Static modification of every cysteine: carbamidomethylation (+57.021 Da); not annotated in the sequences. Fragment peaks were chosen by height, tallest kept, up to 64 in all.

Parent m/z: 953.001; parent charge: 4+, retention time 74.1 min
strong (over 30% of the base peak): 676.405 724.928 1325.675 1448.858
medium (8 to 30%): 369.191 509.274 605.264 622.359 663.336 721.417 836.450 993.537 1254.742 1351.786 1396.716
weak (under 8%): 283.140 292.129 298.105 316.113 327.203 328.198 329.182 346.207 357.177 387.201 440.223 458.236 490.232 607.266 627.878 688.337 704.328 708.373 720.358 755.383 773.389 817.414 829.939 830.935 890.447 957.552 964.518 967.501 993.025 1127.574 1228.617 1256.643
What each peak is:
  346.21 y3 +QAK
  509.27 y4 +Y
  622.36 y5 +L
  721.42 y6 +V
  836.45 y7 +D
  964.52 y8 +Q
  1127.57 y9 +Y
  1228.62 y10 +T
  1325.68 y11 +P
  663.34 y11^2
  1396.72 y12 +A
  357.18 b4
  890.45 b9
  773.39 b15^2
  829.94 b16^2 +L
  993.03 b19^2 +VNL
  328.20 y3-H2O
  329.18 y3-NH3
  688.34 b7-H2O
  283.14 internal-PNA
  298.11 internal-EEG-H2O
  316.11 internal-EEG
  327.20 internal-LVN
  490.23 internal-PTYQ
  704.33 internal-PTYQDV
Possible peptides: {"VAADTFTALKNPNAMLVNLEEGLAPTYQDVLYQAK": "probable, 90%"}
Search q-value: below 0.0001
Observed mass: 3807.975 Da
Order not fixed by the main ion series: V1-D4, T5-L9, K10-M15, V17-L19, E20-L23, Q33-K35

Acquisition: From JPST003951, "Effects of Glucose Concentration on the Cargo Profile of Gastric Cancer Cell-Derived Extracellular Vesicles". The sample comes from Mus musculus. The sample: strain: GAN-KP gastric cancer cells; material: extracellular vesicles from conditioned medium. Peptides were generated by digestion with trypsin. Instrument of acquisition: Q Exactive.